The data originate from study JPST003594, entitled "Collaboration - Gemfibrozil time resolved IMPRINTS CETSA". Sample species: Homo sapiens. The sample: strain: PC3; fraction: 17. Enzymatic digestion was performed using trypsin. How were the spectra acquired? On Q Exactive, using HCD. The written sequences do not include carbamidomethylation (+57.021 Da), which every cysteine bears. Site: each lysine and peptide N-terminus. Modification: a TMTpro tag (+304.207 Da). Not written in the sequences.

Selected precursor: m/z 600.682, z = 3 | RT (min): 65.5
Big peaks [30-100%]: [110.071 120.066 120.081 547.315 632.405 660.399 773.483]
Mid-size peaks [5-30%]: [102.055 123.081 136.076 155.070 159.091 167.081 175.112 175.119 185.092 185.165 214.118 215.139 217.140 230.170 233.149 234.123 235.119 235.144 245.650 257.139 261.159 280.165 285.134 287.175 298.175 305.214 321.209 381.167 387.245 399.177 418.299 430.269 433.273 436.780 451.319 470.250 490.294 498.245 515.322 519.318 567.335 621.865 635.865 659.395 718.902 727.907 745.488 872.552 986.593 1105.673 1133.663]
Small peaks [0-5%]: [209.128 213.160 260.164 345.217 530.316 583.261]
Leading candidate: QGGLLVNFHPSILT
ID confidence: confident
Alternative assignments: none close
PTMs: only the fixed ones
Bond coverage: 12 of 13
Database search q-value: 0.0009
Species: Homo sapiens
Precursor neutral mass: 1799.024 Da
Termini: one end was not made by the enzyme
Peak labels:
mz,ion
102.055,y1-H2O
110.071,imm(H)
120.066,y1
120.081,imm(F)
167.081,internal PS-H2O
185.092,internal PS
185.165,internal LV-CO
213.160,internal LV
214.118,internal VN
215.139,y2-H2O
233.149,y2
235.119,internal HP
257.139,internal FH-CO
280.165,internal PSI-H2O
285.134,internal FH
298.175,internal PSI
305.214,intact tag
399.177,internal NFH
433.273,b1
490.294,b2
498.245,internal VNFH
519.318,a3
530.316,y5
547.315,b3
632.405,a4
635.865,b9^2
660.399,b4
718.902,b11-H2O^2
727.907,b11^2
745.488,a5
773.483,b5
872.552,b6
986.593,b7
1105.673,a8
1133.663,b8